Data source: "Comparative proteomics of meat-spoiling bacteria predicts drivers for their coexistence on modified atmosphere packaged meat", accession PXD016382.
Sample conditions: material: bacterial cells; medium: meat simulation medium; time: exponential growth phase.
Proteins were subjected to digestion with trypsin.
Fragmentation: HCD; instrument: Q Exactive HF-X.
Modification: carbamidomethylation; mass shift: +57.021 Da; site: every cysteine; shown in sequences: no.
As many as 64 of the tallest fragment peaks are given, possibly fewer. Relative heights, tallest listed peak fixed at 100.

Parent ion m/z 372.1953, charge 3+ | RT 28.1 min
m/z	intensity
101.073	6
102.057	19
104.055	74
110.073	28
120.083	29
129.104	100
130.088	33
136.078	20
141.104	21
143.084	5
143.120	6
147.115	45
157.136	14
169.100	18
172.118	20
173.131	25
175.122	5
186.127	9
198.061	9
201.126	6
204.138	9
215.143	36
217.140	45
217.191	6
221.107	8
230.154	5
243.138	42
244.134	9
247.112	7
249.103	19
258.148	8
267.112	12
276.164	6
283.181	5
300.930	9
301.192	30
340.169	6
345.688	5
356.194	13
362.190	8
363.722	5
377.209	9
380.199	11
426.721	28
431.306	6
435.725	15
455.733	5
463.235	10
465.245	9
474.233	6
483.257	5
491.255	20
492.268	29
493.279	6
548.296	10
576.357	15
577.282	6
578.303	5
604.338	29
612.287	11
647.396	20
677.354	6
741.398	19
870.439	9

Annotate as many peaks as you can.
y1 +K = 147.115, y3 +TE = 377.209, y4 +N = 491.255, y5 +L = 604.338, y6 +H = 741.398, y7 +E = 870.439, y7^2 = 435.725, y8^2 +I = 492.268, y1-18 = 129.104, y1-17 = 130.088, y2-18 = 258.148, y7-18^2 = 426.721, y8-18^2 = 483.257, a2 = 217.140, IEH-18 internal = 362.190, IEH internal = 380.199, immonium E = 102.057, immonium M = 104.055, immonium H = 110.073

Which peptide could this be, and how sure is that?
MIEHLNTEK, 99%

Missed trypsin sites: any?
Missed sites: 0.

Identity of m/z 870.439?
The signal at m/z 870.439 corresponds to y7, namely the last 7 residues (EHLNTEK), charge 1+.

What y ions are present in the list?
y1, y3, y4, y5, y6, y7 and y8.